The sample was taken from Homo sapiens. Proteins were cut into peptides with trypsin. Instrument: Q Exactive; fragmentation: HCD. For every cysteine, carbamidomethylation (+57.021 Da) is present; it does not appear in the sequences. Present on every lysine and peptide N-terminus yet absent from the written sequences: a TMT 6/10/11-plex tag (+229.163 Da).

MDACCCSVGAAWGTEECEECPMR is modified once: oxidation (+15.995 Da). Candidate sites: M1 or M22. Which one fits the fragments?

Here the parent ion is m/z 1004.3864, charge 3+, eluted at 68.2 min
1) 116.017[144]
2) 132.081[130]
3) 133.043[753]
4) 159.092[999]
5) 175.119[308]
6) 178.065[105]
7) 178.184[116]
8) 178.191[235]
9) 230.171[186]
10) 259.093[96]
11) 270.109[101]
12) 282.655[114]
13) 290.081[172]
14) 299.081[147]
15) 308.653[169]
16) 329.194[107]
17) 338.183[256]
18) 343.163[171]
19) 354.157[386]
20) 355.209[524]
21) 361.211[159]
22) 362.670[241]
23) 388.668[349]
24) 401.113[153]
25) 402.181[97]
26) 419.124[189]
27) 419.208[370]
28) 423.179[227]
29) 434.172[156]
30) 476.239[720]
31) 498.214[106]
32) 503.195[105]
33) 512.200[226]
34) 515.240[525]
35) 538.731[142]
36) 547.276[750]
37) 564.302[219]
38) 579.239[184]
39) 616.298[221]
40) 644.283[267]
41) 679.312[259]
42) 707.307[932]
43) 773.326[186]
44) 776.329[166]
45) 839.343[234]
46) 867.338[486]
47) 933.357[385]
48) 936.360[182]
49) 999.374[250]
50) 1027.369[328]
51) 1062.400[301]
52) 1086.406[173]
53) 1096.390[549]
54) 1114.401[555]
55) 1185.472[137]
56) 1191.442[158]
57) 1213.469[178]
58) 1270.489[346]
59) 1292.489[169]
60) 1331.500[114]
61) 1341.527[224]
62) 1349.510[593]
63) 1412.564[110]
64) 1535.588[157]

M22, not M1, is consistent with b2 at 476.239, b3 at 547.276 and b4 at 707.307. The modification lies on M22, hence MDACCCSVGAAWGTEECEECPM[+15.9949]R.

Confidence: high, 99%
Peak assignments:
mz,ion
175.119,y1 +R
419.208,y3 +PM[+15.9949]
579.239,y4 +C
361.211,b1 +M
476.239,b2 +D
547.276,b3 +A
707.307,b4 +C
867.338,b5 +C
1027.369,b6 +C
1114.401,b7 +S
1213.469,b8 +V
1270.489,b9 +G
1341.527,b10 +A
1412.564,b11 +A
355.209,y3-CH4SO
402.181,y3-NH3
515.240,y4-CH4SO
644.283,y5-CH4SO
773.326,y6-CH4SO
933.357,y7-CH4SO
1062.400,y8-CH4SO
1191.442,y9-CH4SO
1292.489,y10-CH4SO
1349.510,y11-CH4SO
1535.588,y12-CH4SO
1096.390,b7-H2O
679.312,a4
839.343,a5
999.374,a6
1086.406,a7
1185.472,a8
259.093,internal-EE
290.081,internal-EC
401.113,internal-EEC-H2O
419.124,internal-EEC
133.043,imm. C(cam)
159.092,imm. W
230.171,tag ion